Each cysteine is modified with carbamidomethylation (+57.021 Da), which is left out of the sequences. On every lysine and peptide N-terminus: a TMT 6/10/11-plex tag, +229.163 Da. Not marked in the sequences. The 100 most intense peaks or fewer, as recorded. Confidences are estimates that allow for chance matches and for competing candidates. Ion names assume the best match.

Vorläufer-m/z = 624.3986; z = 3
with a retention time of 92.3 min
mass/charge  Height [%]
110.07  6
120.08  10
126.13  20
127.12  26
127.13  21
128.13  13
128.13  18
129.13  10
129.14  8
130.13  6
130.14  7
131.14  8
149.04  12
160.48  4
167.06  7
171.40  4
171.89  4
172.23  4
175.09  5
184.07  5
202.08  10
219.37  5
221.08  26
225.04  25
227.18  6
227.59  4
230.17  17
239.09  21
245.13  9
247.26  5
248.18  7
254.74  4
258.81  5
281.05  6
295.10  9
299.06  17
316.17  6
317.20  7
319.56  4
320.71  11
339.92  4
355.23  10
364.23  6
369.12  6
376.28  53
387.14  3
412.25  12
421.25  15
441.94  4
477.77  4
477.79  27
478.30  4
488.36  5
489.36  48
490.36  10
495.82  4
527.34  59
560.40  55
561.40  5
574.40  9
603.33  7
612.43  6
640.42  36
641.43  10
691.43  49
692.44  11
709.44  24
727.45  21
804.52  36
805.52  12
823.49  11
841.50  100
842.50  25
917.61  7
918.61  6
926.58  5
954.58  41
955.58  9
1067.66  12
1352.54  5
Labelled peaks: 126.13 is tag reporter, 127.12 is tag reporter, 127.13 is tag reporter, 128.13 is tag reporter, 128.13 is tag reporter, 129.13 is tag reporter, 129.14 is tag reporter, 130.13 is tag reporter, 130.14 is tag reporter, 131.14 is tag reporter, 184.07 is internal SN-H2O, 202.08 is internal SN, 227.18 is internal LI, 230.17 is whole tag, 245.13 is internal IM, 316.17 is internal IMA, 317.20 is b1, 376.28 is y1, 489.36 is y2, 490.36 is y2 13C, 527.34 is b3, 560.40 is y3, 561.40 is y3 13C, 612.43 is a4, 640.42 is b4, 641.43 is b4 13C, 691.43 is y4, 692.44 is y4 13C, 709.44 is b5-H2O, 727.45 is b5, 804.52 is y5, 805.52 is y5 13C, 823.49 is b6-H2O, 841.50 is b6, 842.50 is b6 13C, 917.61 is y6, 918.61 is y6 13C, 926.58 is a7, 954.58 is b7, 955.58 is b7 13C, 1067.66 is b8
Hits:
- SPLISNIIIMALK: very high
Calculated mass: 1870.1731 Da
Error: +0.5 ppm
Bond coverage: 11 of 12
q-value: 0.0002
Residues whose order the peaks leave open: P2-L3

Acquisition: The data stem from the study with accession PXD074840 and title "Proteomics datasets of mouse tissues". Biological source: Mus musculus. Experimental condition: strain: C57BL/6N; sex: male and female mixed in TMT set. Enzymatic digestion was performed using trypsin. Fragment spectra were generated by HCD and measured on Orbitrap Exploris 240.